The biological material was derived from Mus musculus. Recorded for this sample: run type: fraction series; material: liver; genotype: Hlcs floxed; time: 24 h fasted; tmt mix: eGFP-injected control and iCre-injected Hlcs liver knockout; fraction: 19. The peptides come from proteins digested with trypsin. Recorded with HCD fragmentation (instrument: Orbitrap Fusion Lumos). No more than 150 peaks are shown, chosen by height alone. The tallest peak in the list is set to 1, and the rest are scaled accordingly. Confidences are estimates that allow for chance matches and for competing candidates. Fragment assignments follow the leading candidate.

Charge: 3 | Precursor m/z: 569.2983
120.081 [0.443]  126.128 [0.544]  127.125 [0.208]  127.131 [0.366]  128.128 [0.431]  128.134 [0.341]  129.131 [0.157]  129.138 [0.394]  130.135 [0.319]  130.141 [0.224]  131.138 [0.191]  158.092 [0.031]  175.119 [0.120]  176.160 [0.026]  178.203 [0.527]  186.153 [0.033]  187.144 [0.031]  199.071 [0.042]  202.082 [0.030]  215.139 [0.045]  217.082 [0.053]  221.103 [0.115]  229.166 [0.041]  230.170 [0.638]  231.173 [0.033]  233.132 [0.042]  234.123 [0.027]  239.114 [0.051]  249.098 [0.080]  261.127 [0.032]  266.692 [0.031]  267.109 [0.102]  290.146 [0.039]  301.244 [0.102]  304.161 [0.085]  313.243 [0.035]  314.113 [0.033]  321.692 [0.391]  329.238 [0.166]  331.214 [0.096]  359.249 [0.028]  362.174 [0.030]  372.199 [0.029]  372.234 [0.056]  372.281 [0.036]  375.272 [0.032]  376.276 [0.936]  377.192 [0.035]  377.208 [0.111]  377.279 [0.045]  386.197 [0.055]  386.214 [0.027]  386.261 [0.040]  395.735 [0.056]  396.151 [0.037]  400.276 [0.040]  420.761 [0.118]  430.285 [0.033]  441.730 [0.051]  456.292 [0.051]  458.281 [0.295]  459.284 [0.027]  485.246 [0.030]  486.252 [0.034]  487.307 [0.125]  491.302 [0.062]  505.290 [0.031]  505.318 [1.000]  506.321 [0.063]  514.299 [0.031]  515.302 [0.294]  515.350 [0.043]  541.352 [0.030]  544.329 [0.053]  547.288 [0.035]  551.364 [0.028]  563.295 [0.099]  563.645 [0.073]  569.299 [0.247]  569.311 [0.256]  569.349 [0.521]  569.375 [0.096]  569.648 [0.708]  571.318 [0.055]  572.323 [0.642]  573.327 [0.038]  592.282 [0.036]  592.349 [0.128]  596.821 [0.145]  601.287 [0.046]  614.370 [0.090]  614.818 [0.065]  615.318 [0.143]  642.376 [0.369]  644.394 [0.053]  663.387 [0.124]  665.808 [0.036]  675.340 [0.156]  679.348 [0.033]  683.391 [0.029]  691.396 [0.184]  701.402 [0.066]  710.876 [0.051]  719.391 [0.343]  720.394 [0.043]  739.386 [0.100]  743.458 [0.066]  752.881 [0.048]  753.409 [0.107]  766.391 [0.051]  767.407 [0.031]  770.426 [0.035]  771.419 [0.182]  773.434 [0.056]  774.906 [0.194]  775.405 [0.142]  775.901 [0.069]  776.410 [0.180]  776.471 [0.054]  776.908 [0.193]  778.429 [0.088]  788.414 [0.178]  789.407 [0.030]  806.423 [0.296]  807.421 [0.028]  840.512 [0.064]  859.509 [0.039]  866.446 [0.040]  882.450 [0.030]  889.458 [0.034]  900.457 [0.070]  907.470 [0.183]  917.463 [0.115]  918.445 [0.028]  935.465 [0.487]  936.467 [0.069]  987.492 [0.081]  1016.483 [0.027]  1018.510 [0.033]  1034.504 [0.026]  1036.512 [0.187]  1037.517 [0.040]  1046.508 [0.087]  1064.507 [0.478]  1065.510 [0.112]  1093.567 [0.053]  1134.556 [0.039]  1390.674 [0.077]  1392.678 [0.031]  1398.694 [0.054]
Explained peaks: [(376.276, "y1 +K[TMT6plex]"), (505.318, "y2 +E"), (642.376, "y3 +H"), (321.692, "y3++"), (771.419, "y4 +E"), (386.214, "y4++"), (900.457, "y5 +E"), (987.492, "y6 +S"), (1134.556, "y7 +F"), (329.238, "b1 +[TMT6plex]-V"), (458.281, "b2 +E"), (572.323, "b3 +N"), (719.391, "b4 +F"), (806.423, "b5 +S"), (935.465, "b6 +E"), (1064.507, "b7 +E"), (601.287, "b8++ +H"), (665.808, "b9++ +E"), (359.249, "y1-NH3"), (487.307, "y2-H2O"), (753.409, "y4-H2O"), (377.208, "y4-H2O++"), (882.450, "y5-H2O"), (441.730, "y5-H2O++"), (485.246, "y6-H2O++"), (788.414, "b5-H2O"), (917.463, "b6-H2O"), (918.445, "b6-NH3"), (592.282, "b8-H2O++"), (301.244, "a1"), (430.285, "a2"), (544.329, "a3"), (691.396, "a4"), (778.429, "a5"), (907.470, "a6"), (1036.512, "a7"), (563.295, "precursor-H2O+++"), (569.299, "precursor+++"), (199.071, "internal SE-H2O"), (217.082, "internal SE"), (239.114, "internal EH-CO"), (249.098, "internal EH-H2O"), (267.109, "internal EH"), (396.151, "internal EEH"), (120.081, "Imm-F"), (230.170, "whole tag"), (126.128, "reporter"), (127.125, "reporter"), (127.131, "reporter"), (128.128, "reporter"), (128.134, "reporter"), (129.131, "reporter"), (129.138, "reporter"), (130.135, "reporter"), (130.141, "reporter"), (131.138, "reporter"), (231.173, "whole tag isotope"), (377.279, "y1 isotope"), (459.284, "b2 isotope"), (506.321, "y2 isotope"), (573.327, "b3 isotope"), (720.394, "b4 isotope"), (807.421, "b5 isotope"), (936.467, "b6 isotope"), (1037.517, "a7 isotope"), (1065.510, "b7 isotope")]
Plausible peptides:
1. [TMT6plex]-VENFSEEHEK[TMT6plex], 99%
PTMs: a TMT 6/10/11-plex tag on the N-terminus and a TMT 6/10/11-plex tag on K10 | Chemical formula: C69[13C]8H118N16[15N]2O25 | Monoisotopic mass: 1704.8725 Da | Intensity explained: 64% | Cleavages seen: 9 of 9 | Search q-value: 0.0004 | From protein: Wings apart-like protein homolog (Wapl, Q65Z40) | Protein's organism: Mus musculus